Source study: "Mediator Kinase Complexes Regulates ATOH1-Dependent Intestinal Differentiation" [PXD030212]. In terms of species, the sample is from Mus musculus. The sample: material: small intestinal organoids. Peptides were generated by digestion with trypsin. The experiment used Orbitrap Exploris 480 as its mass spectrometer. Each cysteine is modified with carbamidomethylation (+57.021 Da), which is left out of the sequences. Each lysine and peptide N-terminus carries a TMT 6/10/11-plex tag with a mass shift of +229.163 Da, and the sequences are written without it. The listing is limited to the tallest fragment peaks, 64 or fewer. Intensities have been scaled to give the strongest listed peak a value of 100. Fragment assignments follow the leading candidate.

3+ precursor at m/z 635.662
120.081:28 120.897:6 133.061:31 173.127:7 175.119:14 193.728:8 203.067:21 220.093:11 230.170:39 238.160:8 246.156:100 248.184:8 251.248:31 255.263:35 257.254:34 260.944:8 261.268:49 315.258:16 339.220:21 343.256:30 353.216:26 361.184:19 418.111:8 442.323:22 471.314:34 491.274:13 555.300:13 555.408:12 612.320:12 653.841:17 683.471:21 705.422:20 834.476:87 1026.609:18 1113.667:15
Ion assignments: [(834.48, "b5"), (230.17, "tag ion"), (471.31, "b2"), (133.06, "y1"), (343.26, "b1"), (120.08, "imm. F"), (353.22, "b4^2"), (203.07, "y2-NH3"), (705.42, "b4"), (653.84, "b10-H2O^2"), (315.26, "a1"), (555.30, "b7^2"), (491.27, "b6^2"), (612.32, "b9^2"), (220.09, "y2")]
Top candidate: LQPHEFQGGTFTISN (prob. 0.99)
Formula: C83[13C]4H130N21[15N]O26
Theoretical neutral mass: 1903.9631 Da
Intensity explained: 47%
Backbone bonds with an ion: 9 of 14
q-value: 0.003
Protein: Dihydrolipoyllysine-residue acetyltransferase component of pyruvate dehydrogenase complex, mitochondrial (Dlat, Q8BMF4)
Location: 548-562
Taxon: Mus musculus
Specificity: one end was not made by the enzyme